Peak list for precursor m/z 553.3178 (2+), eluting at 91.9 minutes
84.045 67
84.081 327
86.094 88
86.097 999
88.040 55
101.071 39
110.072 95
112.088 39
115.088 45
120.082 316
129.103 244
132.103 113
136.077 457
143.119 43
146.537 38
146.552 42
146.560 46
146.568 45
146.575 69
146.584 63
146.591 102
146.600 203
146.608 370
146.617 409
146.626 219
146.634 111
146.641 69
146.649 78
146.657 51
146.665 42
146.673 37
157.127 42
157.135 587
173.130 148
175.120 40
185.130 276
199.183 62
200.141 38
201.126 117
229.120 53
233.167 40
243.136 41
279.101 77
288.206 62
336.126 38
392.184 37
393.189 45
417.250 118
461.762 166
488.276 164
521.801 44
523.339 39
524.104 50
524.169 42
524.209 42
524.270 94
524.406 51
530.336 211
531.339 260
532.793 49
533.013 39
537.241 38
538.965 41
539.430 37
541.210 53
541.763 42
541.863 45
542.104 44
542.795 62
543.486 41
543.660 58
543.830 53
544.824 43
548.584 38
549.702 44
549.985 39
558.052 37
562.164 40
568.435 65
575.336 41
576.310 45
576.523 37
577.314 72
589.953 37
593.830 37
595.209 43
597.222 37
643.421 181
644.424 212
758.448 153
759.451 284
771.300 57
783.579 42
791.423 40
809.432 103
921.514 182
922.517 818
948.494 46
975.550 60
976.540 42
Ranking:
  AIYDLIERI	confident, 99%
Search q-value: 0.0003
Neutral mass: 1104.621 Da
Peak identities: 84.045 is immonium E-H2O | 86.097 is immonium L/I | 88.040 is immonium D | 112.088 is immonium R-NH3 | 132.103 is y1 | 136.077 is immonium Y | 157.135 is a2 | 185.130 is b2 | 288.206 is y2 | 392.184 is IYD internal | 417.250 is y3 | 530.336 is y4 | 576.310 is b5 | 643.421 is y5 | 758.448 is y6 | 921.514 is y7

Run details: Organism of origin: Homo sapiens. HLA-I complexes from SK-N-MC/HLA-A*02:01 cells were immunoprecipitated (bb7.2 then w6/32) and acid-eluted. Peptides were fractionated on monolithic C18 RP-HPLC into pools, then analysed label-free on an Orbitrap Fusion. Experimental condition: run type: fraction series; strain: SK-N-MC expressing HLA-A*02:01; material: cells; health: Ewing sarcoma; treatment: interferon gamma; dose: 100 IU/mL; time: 24 h; extract: HLA class I peptides (bb7.2 immunoprecipitation); fraction: 4. Protease digestion: not performed. Measured on Orbitrap Fusion (HCD).